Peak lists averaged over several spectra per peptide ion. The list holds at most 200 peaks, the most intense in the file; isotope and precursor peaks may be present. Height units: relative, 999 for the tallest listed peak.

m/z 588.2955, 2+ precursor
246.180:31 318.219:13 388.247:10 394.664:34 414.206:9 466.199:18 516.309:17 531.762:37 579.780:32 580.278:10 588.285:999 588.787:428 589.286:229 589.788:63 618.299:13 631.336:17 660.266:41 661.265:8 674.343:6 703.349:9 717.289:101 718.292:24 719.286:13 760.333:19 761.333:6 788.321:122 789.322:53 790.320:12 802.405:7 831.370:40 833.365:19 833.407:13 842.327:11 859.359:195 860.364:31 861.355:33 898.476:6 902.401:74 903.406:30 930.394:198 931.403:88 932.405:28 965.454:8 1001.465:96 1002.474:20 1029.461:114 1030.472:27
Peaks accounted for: precursor²⁺ 588.285, precursor²⁺ iso1 588.787, precursor²⁺ iso2 589.286, b10 930.394, b9 859.359, b8 788.321, b11 1029.461, b7 717.289, y11-H2O 1001.465, b10 iso1 931.403, a10 902.401, precursor²⁺ iso3 589.788, b8 iso1 789.322, b6 660.266, a9 831.370, b8²⁺ 394.664, b9 iso2 861.355, precursor-NH3²⁺ 579.780, y2 246.180, b9 iso1 860.364, a10 iso1 903.406, b10 iso2 932.405, b11 iso1 1030.472, b7 iso1 718.292, y11-H2O iso1 1002.474, a8 760.333, y7 631.336, y6 516.309, y9 833.407, b7 iso2 719.286, b8 iso2 790.320, b9-NH3 842.327, precursor-NH3²⁺ iso1 580.278, y4 388.247, b4 414.206, b6 iso1 661.265, a8 iso1 761.333
Candidates:
* RGEAMDGAAAVK (confidence 99%)
Modified residues: none
Theoretical neutral mass: 1174.5765 Da
Explained intensity: 96%
Bond coverage: 9 of 11

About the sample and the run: Sample source (organism): Zea mays. These are CID spectra.